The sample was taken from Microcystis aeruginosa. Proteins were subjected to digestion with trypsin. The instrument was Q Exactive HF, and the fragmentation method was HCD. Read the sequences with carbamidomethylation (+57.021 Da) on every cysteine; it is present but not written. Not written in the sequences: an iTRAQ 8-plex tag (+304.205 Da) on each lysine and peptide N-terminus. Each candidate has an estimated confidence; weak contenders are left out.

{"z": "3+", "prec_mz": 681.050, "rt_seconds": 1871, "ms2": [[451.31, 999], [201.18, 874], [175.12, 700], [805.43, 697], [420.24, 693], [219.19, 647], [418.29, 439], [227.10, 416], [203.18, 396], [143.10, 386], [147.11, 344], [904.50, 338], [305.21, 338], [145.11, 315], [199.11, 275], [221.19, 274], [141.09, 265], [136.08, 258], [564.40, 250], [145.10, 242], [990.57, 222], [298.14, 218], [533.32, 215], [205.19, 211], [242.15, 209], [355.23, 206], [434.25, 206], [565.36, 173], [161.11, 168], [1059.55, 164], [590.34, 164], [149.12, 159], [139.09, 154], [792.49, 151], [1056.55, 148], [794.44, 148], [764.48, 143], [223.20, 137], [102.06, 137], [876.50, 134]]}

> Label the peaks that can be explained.
451.31,y1
805.43,b5
420.24,b1
904.50,b6
305.21,tag ion
564.40,y2
990.57,y6
298.14,internal PEA
533.32,b2
590.34,b3
764.48,y4
102.06,immonium E
876.50,a6

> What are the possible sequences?
DIGTNVFPEAELK
Chance of being right: 99%

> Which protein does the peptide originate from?
Bifunctional pantoate ligase/cytidylate kinase (panC, B0JGJ1), residues 418 to 430.

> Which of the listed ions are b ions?
b1, b2, b3, b5 and b6.

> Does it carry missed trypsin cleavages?
None.

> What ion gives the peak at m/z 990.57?
For m/z 990.57, the assignment is y6: the last 6 residues (PEAELK), charge 1+.